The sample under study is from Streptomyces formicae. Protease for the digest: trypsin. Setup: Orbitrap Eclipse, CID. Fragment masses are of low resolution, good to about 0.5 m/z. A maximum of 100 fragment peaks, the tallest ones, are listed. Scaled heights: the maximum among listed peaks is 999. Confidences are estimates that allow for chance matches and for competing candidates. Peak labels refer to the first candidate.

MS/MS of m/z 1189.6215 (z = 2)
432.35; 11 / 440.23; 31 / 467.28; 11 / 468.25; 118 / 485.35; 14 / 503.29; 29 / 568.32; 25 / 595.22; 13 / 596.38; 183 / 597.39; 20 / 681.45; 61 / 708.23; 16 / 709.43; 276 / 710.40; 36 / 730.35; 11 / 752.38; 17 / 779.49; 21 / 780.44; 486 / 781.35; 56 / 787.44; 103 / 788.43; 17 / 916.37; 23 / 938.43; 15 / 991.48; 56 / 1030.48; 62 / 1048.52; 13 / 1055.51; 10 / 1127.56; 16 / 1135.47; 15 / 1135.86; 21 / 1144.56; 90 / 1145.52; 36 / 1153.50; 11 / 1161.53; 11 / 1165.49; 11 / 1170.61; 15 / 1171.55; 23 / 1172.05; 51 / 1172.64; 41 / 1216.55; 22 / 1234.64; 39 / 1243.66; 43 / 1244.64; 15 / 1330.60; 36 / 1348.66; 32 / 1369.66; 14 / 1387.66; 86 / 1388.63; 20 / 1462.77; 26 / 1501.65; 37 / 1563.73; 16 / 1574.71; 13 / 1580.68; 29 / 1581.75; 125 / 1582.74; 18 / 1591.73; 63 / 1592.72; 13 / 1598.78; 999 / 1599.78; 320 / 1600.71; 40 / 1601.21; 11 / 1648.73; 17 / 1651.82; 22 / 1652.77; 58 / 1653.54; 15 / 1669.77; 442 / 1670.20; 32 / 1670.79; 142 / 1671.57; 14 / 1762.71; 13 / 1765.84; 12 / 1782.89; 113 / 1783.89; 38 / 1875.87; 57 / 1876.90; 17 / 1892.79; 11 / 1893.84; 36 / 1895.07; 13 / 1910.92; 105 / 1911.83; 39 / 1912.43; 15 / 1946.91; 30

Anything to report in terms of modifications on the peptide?
Yes. On the peptide: a TMTpro tag on the N-terminus.

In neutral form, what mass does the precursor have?
It comes to 2377.228 Da, via (m/z − 1.00728) × 2.

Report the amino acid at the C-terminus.
Arginine, written R.

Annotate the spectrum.
503.29 y5; 730.35 y7; 787.44 y8; 916.37 y9; 1144.56 y11; 1243.66 y12; 1387.66 y14; 1501.65 y15; 1598.78 y16; 1669.77 y17; 1782.89 y18; 1910.92 y19; 468.25 b1; 596.38 b2; 709.43 b3; 780.44 b4; 991.48 b6; 1234.64 b9; 1348.66 b10; 1462.77 b11; 1591.73 b12; 1875.87 b15; 1946.91 b16; 1580.68 y16-H2O; 1581.75 y16-NH3; 1651.82 y17-H2O; 1652.77 y17-NH3; 1893.84 y19-NH3; 1216.55 b9-H2O; 440.23 a1; 568.32 a2; 681.45 a3; 597.39 b2 M+1; 710.40 b3 M+1; 781.35 b4 M+1; 788.43 y8 M+1; 1145.52 y11 M+1; 1244.64 y12 M+1; 1388.63 y14 M+1; 1582.74 y16-NH3 M+1; 1592.72 b12 M+1; 1599.78 y16 M+1; 1783.89 y18 M+1; 1876.90 b15 M+1; 1911.83 y19 M+1

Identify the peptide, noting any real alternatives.
[+304.2071]-YQIAPNGSVNNEGNIAAVSR (prob. 99%)

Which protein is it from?
Uncharacterized protein (KY5_0722c, A0A291Q1W8), residues 106 to 125.

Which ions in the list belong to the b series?
b1, b2, b3, b4, b6, b9, b10, b11, b12, b15 and b16.